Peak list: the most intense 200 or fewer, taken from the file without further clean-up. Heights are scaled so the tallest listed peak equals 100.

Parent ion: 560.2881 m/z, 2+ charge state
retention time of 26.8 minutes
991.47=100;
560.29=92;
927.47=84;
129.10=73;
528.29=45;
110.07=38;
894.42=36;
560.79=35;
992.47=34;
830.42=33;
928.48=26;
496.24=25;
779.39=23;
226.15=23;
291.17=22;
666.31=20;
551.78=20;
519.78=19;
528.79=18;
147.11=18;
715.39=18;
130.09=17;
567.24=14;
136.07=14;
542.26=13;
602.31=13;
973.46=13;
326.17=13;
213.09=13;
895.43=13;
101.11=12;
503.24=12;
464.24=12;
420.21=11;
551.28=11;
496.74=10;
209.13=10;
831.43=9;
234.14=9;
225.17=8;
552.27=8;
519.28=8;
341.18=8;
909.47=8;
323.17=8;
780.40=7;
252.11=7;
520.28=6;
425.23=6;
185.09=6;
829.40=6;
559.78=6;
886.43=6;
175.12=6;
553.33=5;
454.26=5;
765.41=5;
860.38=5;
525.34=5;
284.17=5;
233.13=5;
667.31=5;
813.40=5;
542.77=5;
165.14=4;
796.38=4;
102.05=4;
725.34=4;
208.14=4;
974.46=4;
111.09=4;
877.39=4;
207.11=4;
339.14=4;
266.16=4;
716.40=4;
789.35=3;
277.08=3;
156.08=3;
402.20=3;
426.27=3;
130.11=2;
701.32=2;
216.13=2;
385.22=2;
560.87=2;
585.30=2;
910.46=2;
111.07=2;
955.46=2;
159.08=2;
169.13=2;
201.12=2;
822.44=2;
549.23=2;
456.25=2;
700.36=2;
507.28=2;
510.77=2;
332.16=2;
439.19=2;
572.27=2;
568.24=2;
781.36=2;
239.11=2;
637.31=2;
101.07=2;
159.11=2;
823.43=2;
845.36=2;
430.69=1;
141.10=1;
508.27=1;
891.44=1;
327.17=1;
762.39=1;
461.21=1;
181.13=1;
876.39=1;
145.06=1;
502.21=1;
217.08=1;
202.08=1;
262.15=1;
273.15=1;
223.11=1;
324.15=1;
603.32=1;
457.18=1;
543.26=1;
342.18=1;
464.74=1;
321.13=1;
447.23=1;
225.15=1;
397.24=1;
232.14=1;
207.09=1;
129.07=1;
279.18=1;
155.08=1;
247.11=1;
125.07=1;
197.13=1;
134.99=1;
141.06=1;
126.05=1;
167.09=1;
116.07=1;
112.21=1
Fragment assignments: y1 147.11; y2 234.14; y3 291.17; y4 420.21; y5 567.24; y6 666.31; y7 779.39; y8 894.42; y9 991.47; y9(2+) 496.24; b2 226.15; b3 341.18; b4 454.26; b5 553.33; b6 700.36; b7 829.40; b8 886.43; b9 973.46; y1-H2O 129.10; y1-NH3 130.09; y2-H2O 216.13; y3-H2O 273.15; y4-H2O 402.20; y5-CH4SO 503.24; y5-H2O 549.23; y6-CH4SO 602.31; y7-CH4SO 715.39; y8-CH4SO 830.42; y8-NH3 877.39; y9-CH4SO 927.47; y9-CH4SO(2+) 464.24; b2-H2O 208.14; b2-NH3 209.13; b3-H2O 323.17; b3-NH3 324.15; b7-CH4SO 765.41; b9-CH4SO 909.47; a1 101.11; a4 426.27; a5 525.34; precursor-CH4SO(2+) 528.29; precursor-H2O(2+) 551.28; precursor-NH3(2+) 551.78; precursor(2+) 560.29; int(GS) 145.06; int(PD-CO) 185.09; int(PD) 213.09; int(VM(+15.99)) 247.11; int(M(+15.99)E) 277.08; int(PDI) 326.17; int(PDIV) 425.23; int(PDIVM(+15.99)) 572.27; int(PDIVM(+15.99)E) 701.32; imm E 102.05; y1-H2O isotope 130.11; int(PDI) isotope 327.17; b3 isotope 342.18; y9-CH4SO(2+) isotope 464.74; y9(2+) isotope 496.74; precursor-CH4SO(2+) isotope 528.79; precursor-NH3(2+) isotope 552.27; precursor(2+) isotope 560.79; y5 isotope 568.24; y6 isotope 667.31; y7-CH4SO isotope 716.40; y7 isotope 780.40; y8-CH4SO isotope 831.43; y8 isotope 895.43; b9-CH4SO isotope 910.46; y9-CH4SO isotope 928.48; y9 isotope 992.47
Best candidate: KPDIVM(+15.99)EGSK
How sure: 99%
PTMs: oxidation on M6 | Theoretical neutral mass: 1118.5642 Da | Precursor mass error: -2.2 ppm | Share of listed intensity explained: 80% | Protein: Adenine DNA glycosylase (VC_0452, Q9KUR3) | Location: 311-320 | Species: Vibrio cholerae | Neutral mass: 1118.562 Da

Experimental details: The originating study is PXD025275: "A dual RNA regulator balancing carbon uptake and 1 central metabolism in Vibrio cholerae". This one is from Vibrio cholerae O1 biovar El Tor str. N16961. Sample conditions: material: cell lysate immunoprecipitate; genotype: wild type with SPA-tagged vcdP over-expression plasmid; treatment: anti-FLAG pull-down; medium: LB; time: mid-log phase. The protease used was trypsin. The spectra come from Q Exactive Plus, and fragmentation was by HCD.